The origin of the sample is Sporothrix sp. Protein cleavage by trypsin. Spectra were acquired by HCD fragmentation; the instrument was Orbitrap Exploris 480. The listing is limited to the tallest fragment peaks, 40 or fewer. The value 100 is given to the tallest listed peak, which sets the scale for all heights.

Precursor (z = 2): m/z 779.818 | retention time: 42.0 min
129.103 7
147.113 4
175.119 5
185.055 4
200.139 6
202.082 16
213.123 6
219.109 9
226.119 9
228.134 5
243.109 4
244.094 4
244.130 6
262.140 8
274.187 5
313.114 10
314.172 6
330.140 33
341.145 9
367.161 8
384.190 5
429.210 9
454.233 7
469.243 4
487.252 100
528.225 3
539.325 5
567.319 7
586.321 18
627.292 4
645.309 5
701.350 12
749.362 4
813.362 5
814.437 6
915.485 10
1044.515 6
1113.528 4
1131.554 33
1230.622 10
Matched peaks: 175.119 is y1 +R, 274.187 is y2 +V, 813.362 is y6, 749.362 is y6-CH4SO, 202.082 is a2, 330.140 is a3
Match: NDQDC[+57.0215]INM[+15.9949]YDVR
Confidence in the match: toss-up, 50%
Other possibilities: anything else, toss-up, 50%